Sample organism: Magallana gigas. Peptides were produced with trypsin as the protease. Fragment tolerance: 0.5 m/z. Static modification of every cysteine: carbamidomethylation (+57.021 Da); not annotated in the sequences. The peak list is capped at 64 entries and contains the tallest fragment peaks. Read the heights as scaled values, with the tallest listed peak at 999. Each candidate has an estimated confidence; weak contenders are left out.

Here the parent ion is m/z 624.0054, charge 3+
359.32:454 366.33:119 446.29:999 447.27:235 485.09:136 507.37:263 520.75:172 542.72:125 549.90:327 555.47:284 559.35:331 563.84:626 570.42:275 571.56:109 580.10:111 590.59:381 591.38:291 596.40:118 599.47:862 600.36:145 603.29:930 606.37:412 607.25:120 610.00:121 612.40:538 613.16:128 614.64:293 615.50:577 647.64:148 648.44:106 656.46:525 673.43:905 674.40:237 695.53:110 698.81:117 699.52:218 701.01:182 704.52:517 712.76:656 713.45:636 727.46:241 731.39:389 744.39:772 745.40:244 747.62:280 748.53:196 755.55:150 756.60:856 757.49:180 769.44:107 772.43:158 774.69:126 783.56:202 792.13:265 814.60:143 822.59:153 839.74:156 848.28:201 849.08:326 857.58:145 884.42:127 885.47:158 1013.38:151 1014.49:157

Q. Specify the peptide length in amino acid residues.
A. 17 amino acid residues.

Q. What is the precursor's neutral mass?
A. A neutral mass of 1868.994 Da follows from (m/z − 1.00728) × 3.

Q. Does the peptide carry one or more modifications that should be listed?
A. No modification to report.

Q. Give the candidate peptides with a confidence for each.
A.
- NKIENLGDELANLSALR 99%

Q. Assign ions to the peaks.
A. y(3) (359.32) | y(4) (446.29) | y(4) isotope (447.27) | b(9)^2 (507.37) | y(5) (559.35) | b(10)^2 (563.84) | y(11)^2 (580.10) | b(11)^2 or b(5) (599.47) | b(12)^2 (656.46) | y(6) (673.43) | y(6) isotope (674.40) | b(13)^2 (712.76) | y(7)-NH3 (727.46) | y(7) (744.39) | y(7) isotope (745.40) | b(14)^2 (756.60) | b(7) (769.44) | b(15)^2 (792.13) | y(15)^2 (814.60) | y(8) (857.58) | b(8) (884.42) | b(9) (1013.38)

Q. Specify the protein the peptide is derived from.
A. Gelsolin-like domain-containing protein (A0A8W8LSP6), residues 66 to 82 (not unique: other genes encoding it, 2).

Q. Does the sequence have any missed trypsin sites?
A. 1: after K2.